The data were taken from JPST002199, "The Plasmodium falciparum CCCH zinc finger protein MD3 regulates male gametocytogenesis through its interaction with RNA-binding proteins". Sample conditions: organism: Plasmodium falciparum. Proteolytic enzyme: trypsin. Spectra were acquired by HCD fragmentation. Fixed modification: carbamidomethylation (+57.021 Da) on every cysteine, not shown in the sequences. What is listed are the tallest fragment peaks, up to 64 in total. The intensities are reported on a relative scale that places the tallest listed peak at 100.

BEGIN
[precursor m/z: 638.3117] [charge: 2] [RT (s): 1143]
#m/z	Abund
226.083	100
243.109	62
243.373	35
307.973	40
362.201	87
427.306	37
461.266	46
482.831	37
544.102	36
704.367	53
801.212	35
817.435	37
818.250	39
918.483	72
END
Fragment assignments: 226.083 -> b2-NH3, 362.201 -> y3, 918.483 -> y8, 243.109 -> b2, 704.367 -> y6, 461.266 -> y4, 817.435 -> y7
Proposed sequence: NQDTLNEVTNK
Chance of being right: 99%
Also possible: none found
Modified residues: none
Theoretical neutral mass: 1274.6103 Da
Precursor mass error: -1.1 ppm
Share of listed intensity explained: 64%
Measured neutral mass: 1274.609 Da